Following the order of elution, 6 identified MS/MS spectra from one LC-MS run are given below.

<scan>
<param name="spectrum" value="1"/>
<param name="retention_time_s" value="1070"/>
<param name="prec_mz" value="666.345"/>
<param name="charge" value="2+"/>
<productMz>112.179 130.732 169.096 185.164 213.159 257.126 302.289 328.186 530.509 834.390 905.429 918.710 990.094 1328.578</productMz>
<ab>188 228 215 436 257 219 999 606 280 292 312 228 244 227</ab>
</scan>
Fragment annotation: 185.164 = a2+ | 213.159 = b2+ | 257.126 = internal-NAA | 328.186 = b3+ | 834.390 = y9+ | 905.429 = y10+
Best match: VLDVAGGSTENAAK
How sure: good
Calculated monoisotopic mass: 1330.6729 Da | Explained intensity: 45% | Backbone bonds with an ion: 4 of 13 | Neutral mass: 1330.675 Da

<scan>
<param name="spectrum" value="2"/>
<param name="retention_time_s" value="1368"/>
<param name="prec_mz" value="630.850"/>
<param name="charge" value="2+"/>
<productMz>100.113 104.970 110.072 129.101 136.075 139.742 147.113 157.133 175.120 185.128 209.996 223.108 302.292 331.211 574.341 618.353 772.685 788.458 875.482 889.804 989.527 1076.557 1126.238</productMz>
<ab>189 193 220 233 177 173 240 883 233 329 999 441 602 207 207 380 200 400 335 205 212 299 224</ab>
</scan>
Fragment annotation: 157.133 = a2+ | 175.120 = y1+ | 185.128 = b2+ | 331.211 = y3+ | 618.353 = y6+ | 788.458 = y8+ | 875.482 = y9+ | 989.527 = y10+ | 1076.557 = y11+
Best match: AISNSGITSVGVR
How sure: firm
Calculated monoisotopic mass: 1259.6834 Da | Explained intensity: 43% | Backbone bonds with an ion: 7 of 12 | Neutral mass: 1259.685 Da

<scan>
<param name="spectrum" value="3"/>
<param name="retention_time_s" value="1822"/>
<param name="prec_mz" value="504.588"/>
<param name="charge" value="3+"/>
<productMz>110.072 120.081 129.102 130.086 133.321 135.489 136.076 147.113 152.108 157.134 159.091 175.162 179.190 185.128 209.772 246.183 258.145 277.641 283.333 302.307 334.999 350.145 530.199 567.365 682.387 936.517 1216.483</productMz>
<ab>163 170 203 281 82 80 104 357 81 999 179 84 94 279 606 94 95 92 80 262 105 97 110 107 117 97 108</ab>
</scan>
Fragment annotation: 110.072 = imm. H | 129.102 = y1-H2O+ | 130.086 = y1-NH3+ | 147.113 = y1+ | 157.134 = a2+ | 159.091 = imm. W | 185.128 = b2+ | 246.183 = y2+ | 567.365 = y5+ | 682.387 = y6+
Best match: ALTNDWEDHLAVK
How sure: good
Calculated monoisotopic mass: 1510.7416 Da | Explained intensity: 54% | Backbone bonds with an ion: 5 of 12 | Neutral mass: 1510.742 Da

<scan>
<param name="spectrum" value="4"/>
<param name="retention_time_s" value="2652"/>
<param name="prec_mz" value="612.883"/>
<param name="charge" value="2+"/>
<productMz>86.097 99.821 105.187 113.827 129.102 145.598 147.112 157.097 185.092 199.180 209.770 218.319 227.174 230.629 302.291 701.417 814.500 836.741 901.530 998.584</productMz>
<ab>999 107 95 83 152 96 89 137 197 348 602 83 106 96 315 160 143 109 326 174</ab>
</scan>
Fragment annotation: 86.097 = imm. L/I | 129.102 = y1-H2O+ | 147.112 = y1+ | 157.097 = internal-PS-CO | 185.092 = internal-PS | 199.180 = a2+ | 227.174 = b2+ | 701.417 = y6+ | 814.500 = y7+ | 901.530 = y8+ | 998.584 = y9+
Best match: ILPSIVNEVLK
How sure: firm
Calculated monoisotopic mass: 1223.7489 Da | Explained intensity: 64% | Backbone bonds with an ion: 5 of 10 | Neutral mass: 1223.751 Da

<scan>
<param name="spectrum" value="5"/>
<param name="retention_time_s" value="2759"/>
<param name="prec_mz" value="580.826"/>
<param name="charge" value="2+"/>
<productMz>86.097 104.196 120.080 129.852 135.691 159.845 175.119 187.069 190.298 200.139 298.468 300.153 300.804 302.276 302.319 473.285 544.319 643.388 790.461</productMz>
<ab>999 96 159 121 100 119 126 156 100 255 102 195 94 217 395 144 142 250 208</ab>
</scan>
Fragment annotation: 86.097 = imm. L/I | 120.080 = imm. F | 175.119 = y1+ | 187.069 = b2+ | 300.153 = b3+ | 473.285 = y4+ | 544.319 = y5+ | 643.388 = y6+ | 790.461 = y7+
Best match: DALAFVAGLQR
How sure: firm
Calculated monoisotopic mass: 1159.6350 Da | Explained intensity: 60% | Backbone bonds with an ion: 7 of 10 | Neutral mass: 1159.637 Da

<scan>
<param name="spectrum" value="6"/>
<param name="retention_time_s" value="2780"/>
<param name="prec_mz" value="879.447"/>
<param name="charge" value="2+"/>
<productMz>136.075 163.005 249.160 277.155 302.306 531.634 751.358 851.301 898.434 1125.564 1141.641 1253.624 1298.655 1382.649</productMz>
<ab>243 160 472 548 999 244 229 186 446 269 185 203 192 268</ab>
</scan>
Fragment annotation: 136.075 = imm. Y | 249.160 = a2+ | 277.155 = b2+ | 898.434 = y7+ | 1125.564 = y9+ | 1253.624 = y11+ | 1382.649 = y12+
Best match: YIVEGANLFFTQEAR
How sure: good
Calculated monoisotopic mass: 1756.8784 Da | Explained intensity: 53% | Backbone bonds with an ion: 5 of 14 | Neutral mass: 1756.879 Da

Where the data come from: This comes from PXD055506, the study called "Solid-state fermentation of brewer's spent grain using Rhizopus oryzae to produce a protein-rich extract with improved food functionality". Species listed for the study: Hordeum vulgare and Rhizopus arrhizus. Proteins extracted in iST PreOmics Lyse buffer with focused ultrasonication, digested with the iST PreOmics kit; LC-MS/MS on a Q Exactive HF. Experimental condition: treatment: solid-state fermentation with Rhizopus oryzae; material: brewer's spent grain. Proteins were subjected to digestion with trypsin. Precursors were fragmented using HCD; instrument: Q Exactive HF.